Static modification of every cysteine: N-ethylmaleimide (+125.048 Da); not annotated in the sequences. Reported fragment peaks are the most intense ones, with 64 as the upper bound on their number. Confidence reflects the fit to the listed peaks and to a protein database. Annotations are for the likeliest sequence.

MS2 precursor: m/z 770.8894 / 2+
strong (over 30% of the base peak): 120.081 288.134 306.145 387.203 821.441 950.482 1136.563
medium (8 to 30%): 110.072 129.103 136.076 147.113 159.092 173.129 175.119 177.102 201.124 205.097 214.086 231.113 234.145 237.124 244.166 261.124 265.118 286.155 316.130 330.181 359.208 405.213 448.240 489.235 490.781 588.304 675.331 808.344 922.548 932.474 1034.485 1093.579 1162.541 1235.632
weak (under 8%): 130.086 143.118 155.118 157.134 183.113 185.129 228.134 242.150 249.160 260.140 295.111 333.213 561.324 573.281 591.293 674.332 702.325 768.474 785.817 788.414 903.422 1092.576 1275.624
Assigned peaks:
147.113 → y1
234.145 → y2
333.213 → y3
448.240 → y4
561.324 → y5
821.441 → y7
950.482 → y8
1136.563 → y9
1235.632 → y10
205.097 → b2
306.145 → b3
405.213 → b4
591.293 → b5
129.103 → y1-H2O
130.086 → y1-NH3
932.474 → y8-H2O
288.134 → b3-H2O
387.203 → b4-H2O
573.281 → b5-H2O
702.325 → b6-H2O
177.102 → a2
173.129 → int TV-CO
183.113 → int TV-H2O
201.124 → int TV
261.124 → int PY
286.155 → int VW
316.130 → int WE
489.235 → int PYLD
588.304 → int PYLDV
675.331 → int PYLDVS
120.081 → imm(F)
136.076 → imm(Y)
159.092 → imm(W)
Top hit: GFTVWEPYLDVSK
Certainty: 0.99
Elemental formula: C74H105N15O21
Matched intensity: 72%
Cleavages seen: 10 of 12
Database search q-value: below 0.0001
Protein match: Rabconnectin-3B, isoform A (Rbcn-3B, Q9W543)
Species: Drosophila melanogaster
Precursor neutral mass: 1539.764 Da
Stretches of unproven order: G1-F2, P7-Y8

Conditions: The specimen is from Drosophila melanogaster. Conditions of this sample: strain: S2R+; material: cells; genotype: control knockdown (lacZ dsRNA). Proteolysis was carried out with trypsin. Acquisition details: instrument Q Exactive Plus, fragmentation HCD.